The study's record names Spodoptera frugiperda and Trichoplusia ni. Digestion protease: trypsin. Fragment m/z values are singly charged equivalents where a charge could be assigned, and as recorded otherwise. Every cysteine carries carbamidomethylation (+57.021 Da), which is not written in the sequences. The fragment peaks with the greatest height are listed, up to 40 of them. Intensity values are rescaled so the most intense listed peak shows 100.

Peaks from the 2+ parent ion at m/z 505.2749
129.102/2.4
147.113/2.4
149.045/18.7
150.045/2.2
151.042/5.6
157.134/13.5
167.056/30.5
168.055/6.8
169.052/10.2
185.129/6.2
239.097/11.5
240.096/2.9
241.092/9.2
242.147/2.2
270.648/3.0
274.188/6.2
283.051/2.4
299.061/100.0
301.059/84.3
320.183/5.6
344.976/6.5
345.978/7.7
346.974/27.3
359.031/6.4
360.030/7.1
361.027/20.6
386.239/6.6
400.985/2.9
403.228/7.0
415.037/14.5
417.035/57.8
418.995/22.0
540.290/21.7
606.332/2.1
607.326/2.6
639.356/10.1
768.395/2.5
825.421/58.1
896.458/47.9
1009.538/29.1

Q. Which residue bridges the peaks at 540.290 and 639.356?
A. A difference of 99.066 is observed; it matches valine (V), residue mass 99.068.

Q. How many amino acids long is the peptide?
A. Peptide length = 9 residues.

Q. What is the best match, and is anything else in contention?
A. LAGEVHEVR
Posterior probability: 0.99

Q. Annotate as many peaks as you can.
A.
274.19  y2
403.23  y3
540.29  y4
270.65  y4^2
639.36  y5
320.18  y5^2
768.40  y6
825.42  y7
896.46  y8
185.13  b2
242.15  b3
607.33  b6
157.13  a2
1009.54  precursor

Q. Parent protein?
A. Rab GTPase-binding effector protein 1 isoform X1 (LOC113502180, A0A7E5WFD3, Trichoplusia ni), residues 457 to 465.